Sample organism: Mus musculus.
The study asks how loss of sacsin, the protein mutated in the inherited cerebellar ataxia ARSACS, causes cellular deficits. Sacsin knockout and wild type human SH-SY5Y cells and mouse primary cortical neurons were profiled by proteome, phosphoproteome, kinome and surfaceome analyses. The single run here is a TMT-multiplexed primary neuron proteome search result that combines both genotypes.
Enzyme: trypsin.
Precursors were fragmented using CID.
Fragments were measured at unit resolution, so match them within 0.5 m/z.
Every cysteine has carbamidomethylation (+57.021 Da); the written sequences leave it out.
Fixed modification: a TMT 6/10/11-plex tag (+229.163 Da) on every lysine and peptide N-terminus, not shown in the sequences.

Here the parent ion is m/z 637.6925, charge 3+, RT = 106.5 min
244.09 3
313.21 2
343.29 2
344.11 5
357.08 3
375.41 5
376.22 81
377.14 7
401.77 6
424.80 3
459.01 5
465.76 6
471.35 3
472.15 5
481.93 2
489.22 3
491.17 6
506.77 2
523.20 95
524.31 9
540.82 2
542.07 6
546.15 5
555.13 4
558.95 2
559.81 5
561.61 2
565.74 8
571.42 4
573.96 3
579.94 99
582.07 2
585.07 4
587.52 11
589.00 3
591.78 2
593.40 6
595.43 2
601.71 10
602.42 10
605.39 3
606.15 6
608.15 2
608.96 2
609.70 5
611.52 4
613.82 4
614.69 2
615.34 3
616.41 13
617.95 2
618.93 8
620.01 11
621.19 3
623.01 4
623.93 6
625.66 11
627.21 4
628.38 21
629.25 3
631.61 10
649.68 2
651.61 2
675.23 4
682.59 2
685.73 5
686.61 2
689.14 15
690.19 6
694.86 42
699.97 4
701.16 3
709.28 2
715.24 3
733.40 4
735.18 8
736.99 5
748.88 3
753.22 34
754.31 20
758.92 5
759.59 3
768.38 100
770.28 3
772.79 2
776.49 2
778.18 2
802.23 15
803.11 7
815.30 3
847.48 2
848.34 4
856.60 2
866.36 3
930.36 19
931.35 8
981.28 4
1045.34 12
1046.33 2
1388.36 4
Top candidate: LQAFLQDLDDFK
Probability correct: 99%
PTMs: only the fixed ones; Formula: C83[13C]8H141N17[15N]2O25; Theoretical neutral mass: 1910.0555 Da; Matched intensity: 68%; Bond coverage: 8 of 11; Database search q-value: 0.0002; Species: Mus musculus
Marked peaks: 376.22 y1 | 491.17 y6^2+ | 523.20 y2 | 524.31 y2 13C | 542.07 b3 | 555.13 y7^2+ | 579.94 b8^2+ | 620.01 y3-H2O | 628.38 b9-H2O^2+ | 631.61 precursor-H2O^3+ | 689.14 b4 | 690.19 b4 13C | 694.86 b10^2+ | 735.18 y4-H2O | 753.22 y4 | 754.31 y4 13C | 768.38 b11^2+ | 802.23 b5 | 803.11 b5 13C | 848.34 y5-H2O | 866.36 y5 | 930.36 b6 | 931.35 b6 13C | 981.28 y6 | 1045.34 b7 | 1046.33 b7 13C